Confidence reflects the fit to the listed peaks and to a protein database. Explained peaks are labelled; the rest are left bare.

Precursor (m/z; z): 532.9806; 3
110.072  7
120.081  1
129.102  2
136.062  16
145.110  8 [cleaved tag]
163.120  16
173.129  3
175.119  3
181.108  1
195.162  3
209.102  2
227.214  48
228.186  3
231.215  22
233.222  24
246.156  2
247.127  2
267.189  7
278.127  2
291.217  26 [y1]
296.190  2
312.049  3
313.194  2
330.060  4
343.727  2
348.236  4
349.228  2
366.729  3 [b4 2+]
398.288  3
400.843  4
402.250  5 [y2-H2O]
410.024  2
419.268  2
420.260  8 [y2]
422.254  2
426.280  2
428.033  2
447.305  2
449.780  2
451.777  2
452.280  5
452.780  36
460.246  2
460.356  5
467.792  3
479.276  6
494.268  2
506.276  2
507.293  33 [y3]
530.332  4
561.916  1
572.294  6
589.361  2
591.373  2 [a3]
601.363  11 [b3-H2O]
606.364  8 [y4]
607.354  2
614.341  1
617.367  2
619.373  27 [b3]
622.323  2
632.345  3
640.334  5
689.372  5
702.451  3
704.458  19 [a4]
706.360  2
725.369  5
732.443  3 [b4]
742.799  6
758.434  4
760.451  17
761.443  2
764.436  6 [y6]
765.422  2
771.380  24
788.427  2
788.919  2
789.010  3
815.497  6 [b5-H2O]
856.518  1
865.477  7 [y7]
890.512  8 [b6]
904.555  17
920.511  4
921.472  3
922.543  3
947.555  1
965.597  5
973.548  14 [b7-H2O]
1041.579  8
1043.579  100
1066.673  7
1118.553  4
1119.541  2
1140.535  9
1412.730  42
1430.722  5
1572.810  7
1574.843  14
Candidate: [iTRAQ4plex]-K[iTRAQ4plex]DSITGTVSEK[iTRAQ4plex], probability 90%
Modified residues: an iTRAQ 4-plex tag on the N-terminus, an iTRAQ 4-plex tag on K1 and an iTRAQ 4-plex tag on K11
Calculated monoisotopic mass: 1595.9096 Da
Cleavages seen: 8 of 10
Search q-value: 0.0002
Stretches of unproven order: K1-S3

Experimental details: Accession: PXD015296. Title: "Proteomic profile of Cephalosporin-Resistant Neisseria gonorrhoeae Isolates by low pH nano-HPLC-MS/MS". Material from Neisseria gonorrhoeae was analysed. The digest was prepared with trypsin. These spectra were measured on Q Exactive.